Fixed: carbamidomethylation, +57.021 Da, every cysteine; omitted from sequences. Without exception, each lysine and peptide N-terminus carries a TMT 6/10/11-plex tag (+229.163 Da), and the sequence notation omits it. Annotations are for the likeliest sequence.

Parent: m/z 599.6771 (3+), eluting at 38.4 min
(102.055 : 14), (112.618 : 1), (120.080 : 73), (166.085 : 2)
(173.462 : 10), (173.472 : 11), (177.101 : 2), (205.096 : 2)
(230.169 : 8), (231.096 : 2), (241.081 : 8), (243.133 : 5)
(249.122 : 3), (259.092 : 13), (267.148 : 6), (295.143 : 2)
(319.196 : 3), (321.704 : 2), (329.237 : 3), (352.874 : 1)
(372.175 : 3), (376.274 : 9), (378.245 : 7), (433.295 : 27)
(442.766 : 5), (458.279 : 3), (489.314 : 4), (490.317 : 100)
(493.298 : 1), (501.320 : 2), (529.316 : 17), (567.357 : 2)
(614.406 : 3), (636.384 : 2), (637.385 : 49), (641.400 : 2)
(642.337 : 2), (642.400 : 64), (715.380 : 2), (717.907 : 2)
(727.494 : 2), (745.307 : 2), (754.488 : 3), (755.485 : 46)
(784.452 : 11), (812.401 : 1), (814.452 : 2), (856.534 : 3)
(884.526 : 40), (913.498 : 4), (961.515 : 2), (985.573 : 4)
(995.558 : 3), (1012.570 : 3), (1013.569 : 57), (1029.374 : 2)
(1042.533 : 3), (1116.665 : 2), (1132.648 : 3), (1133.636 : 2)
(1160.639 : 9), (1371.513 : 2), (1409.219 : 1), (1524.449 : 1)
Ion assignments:
mz,ion
376.274,y1
433.295,y2
490.317,y3
637.385,y4
319.196,y4²⁺
784.452,y5
913.498,y6
1042.533,y7
329.237,b1
458.279,b2
529.316,b3
642.400,b4
755.485,b5
884.526,b6
1013.569,b7
1160.639,b8
995.558,b7-H2O
501.320,a3
614.406,a4
727.494,a5
856.534,a6
985.573,a7
1132.648,a8
177.101,internal FG-CO
205.096,internal FG
231.096,internal EE-CO
241.081,internal EE-H2O
243.133,internal IE
259.092,internal EE
267.148,internal FF-CO
295.143,internal FF
372.175,internal IEE
102.055,imm. E
120.080,imm. F
230.169,whole tag
Possible sequences:
#1 VQ(deam)ALIEEFFGGK - 0.99
Mods: deamidation on Q2
Calculated monoisotopic mass: 1796.0126 Da
Intensity explained: 88%
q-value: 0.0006
Species: Chaetomium thermophilum
Measured neutral mass: 1796.009 Da
Residues the ladder does not order: none

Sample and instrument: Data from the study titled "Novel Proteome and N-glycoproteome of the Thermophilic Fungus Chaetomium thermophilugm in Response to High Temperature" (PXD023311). The sample analysed here came from Thermochaetoides thermophila. The sample: strain: CGMCC 3.17990; material: mycelium; medium: CCM medium; time: 3 days growth; temperature: 30, 50 and 55 °C mixed in one TMT set; fraction: 11. Protease: trypsin. For these measurements the instrument was Q Exactive Plus and fragmentation was done by HCD.